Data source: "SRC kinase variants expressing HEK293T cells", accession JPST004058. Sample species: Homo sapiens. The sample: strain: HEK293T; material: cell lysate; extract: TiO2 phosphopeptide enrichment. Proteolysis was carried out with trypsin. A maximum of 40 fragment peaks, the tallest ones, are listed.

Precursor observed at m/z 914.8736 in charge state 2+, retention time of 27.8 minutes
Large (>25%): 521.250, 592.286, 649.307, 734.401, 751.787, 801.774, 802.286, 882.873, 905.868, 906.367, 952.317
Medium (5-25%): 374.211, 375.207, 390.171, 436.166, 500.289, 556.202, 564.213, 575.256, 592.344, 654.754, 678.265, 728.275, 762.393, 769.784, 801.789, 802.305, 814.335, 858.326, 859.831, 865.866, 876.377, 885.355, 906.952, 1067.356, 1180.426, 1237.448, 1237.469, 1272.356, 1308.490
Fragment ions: [(952.32, "y_7"), (1067.36, "y_8 +D"), (1180.43, "y_9 +I"), (1237.45, "y_10 +G"), (1308.49, "y_11 +A"), (654.75, "y_11^2"), (728.28, "y_12^2 +M(+15.99)"), (801.79, "y_13^2 +M(+15.99)"), (858.33, "y_14^2 +L"), (374.21, "b_3 +LLM(+15.99)"), (521.25, "b_4 +M(+15.99)"), (592.29, "b_5 +A"), (649.31, "b_6 +G"), (762.39, "b_7 +I"), (769.78, "y_13-CH4SO^2"), (734.40, "a_7"), (865.87, "p-H3PO4^2"), (882.87, "p-CH4SO^2"), (905.87, "p-H2O^2"), (906.37, "p-NH3^2")]
Putative peptide: LLM(+15.99)M(+15.99)AGIDDC(+57.02)Y(+79.97)TSAR
Confidence: probable, 95%
Formula: C71H118N19O29PS3 | Intensity explained: 61% | Bonds covered: 8 of 14 | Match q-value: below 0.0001 | Neutral mass: 1827.733 Da | Order not shown by the fragments: D9-R15